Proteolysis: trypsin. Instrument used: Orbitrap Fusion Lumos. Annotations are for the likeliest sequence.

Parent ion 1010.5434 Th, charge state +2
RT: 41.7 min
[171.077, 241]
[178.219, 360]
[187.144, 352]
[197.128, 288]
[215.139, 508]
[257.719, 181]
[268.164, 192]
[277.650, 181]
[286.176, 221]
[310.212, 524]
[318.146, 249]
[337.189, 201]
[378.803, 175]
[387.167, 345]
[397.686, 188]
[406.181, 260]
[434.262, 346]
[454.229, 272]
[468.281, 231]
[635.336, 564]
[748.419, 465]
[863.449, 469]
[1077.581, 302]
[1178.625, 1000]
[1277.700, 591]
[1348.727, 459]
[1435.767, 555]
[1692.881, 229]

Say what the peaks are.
{"y4": 434.262, "y6 +SN": 635.336, "y7 +L": 748.419, "y8 +D": 863.449, "y10 +TL": 1077.581, "y11 +T": 1178.625, "y12 +V": 1277.700, "y13 +A": 1348.727, "y14 +S": 1435.767, "y17 +ADA": 1692.881, "b2 +IT": 215.139, "b2-H2O": 197.128, "b3-H2O": 310.212, "a2": 187.144, "int TIA-H2O": 268.164, "int TIA": 286.176}

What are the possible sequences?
{"ITIADASAVTTLDLSNSSIK": "99%"}